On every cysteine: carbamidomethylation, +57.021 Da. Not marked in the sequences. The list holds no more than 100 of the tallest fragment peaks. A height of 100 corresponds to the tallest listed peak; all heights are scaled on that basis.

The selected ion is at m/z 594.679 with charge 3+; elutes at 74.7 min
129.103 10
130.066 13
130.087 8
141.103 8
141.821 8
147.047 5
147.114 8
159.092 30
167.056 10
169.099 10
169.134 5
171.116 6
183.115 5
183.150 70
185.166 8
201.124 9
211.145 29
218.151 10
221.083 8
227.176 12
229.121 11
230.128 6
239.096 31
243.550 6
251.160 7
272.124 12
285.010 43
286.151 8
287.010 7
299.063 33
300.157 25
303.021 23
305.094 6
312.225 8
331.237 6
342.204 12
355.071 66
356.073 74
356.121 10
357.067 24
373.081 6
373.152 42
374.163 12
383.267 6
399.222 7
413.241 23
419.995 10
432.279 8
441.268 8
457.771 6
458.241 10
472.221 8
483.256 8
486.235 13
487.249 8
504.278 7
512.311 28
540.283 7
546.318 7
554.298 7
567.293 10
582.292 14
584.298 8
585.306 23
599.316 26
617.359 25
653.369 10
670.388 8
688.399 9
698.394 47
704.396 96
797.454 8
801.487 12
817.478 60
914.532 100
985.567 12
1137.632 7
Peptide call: WADILVVAPLSANTLAK
How sure: 99%
Alternative assignments: none
Theoretical neutral mass: 1781.0087 Da | Share of listed intensity explained: 46% | Bond coverage: 14 of 16 | Protein match: Flavoprotein domain-containing protein (SMACR_07817, A0A8S8ZSH6) | Location: 125-141
Annotated peaks: 129.103: y1-H2O, 130.087: y1-NH3, 147.114: y1, 159.092: imm W, 201.124: y2-NH3, 218.151: y2, 230.128: a2, 300.157: internal ADI, 331.237: y3, 342.204: internal DIL, 373.152: b3, 383.267: internal LVVA, 413.241: internal ADIL, 432.279: y4, 441.268: internal DILV, 457.771: y9^2, 458.241: a4, 483.256: internal PLSAN, 486.235: b4, 546.318: y5, 599.316: b5, 617.359: y6, 670.388: a6, 698.394: b6, 704.396: y7, 797.454: b7, 817.478: y8, 914.532: y9, 985.567: y10

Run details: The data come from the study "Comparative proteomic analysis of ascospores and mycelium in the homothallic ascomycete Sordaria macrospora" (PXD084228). The sample originates from Sordaria macrospora. Sample conditions: genotype: wild type; medium: SWG medium. Enzyme used for proteolysis: trypsin. Instrument = Q Exactive HF; fragmentation = HCD.